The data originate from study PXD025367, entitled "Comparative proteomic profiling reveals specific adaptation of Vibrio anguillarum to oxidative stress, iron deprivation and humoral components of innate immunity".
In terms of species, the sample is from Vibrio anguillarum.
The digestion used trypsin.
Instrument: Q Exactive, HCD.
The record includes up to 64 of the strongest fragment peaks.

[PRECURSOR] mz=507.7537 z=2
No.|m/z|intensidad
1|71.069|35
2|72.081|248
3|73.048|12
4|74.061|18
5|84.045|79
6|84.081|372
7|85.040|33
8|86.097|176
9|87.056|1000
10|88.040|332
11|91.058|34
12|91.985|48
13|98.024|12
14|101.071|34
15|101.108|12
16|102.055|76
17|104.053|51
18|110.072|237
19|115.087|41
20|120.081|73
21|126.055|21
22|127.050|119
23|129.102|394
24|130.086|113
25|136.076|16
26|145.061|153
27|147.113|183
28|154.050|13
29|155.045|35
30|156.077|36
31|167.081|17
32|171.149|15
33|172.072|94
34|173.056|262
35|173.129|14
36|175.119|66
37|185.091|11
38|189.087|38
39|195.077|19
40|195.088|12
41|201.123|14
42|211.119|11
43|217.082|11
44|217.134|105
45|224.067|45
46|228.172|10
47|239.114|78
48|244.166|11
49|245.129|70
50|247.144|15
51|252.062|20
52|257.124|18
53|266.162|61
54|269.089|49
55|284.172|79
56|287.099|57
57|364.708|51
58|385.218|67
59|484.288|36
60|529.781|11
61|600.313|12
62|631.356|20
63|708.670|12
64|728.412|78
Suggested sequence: DGNPFVTHK
Chance of being right: 0.99
Precursor mass error: -0.2 ppm; Explained intensity: 72%; Backbone bonds with an ion: 7 of 8; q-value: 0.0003; Order taken from the database: D1-G2
What each peak is:
y1	147.113
y2	284.172
y3	385.218
y4	484.288
y5	631.356
y6	728.412
y6++	364.708
b2	173.056
b3	287.099
y1-H2O	129.102
y1-NH3	130.086
y2-H2O	266.162
b2-H2O	155.045
b3-H2O	269.089
a1	88.040
a2	145.061
V immonium	72.081
T immonium	74.061
K-NH3 immonium	84.081
N immonium	87.056
K immonium	101.108
H immonium	110.072
F immonium	120.081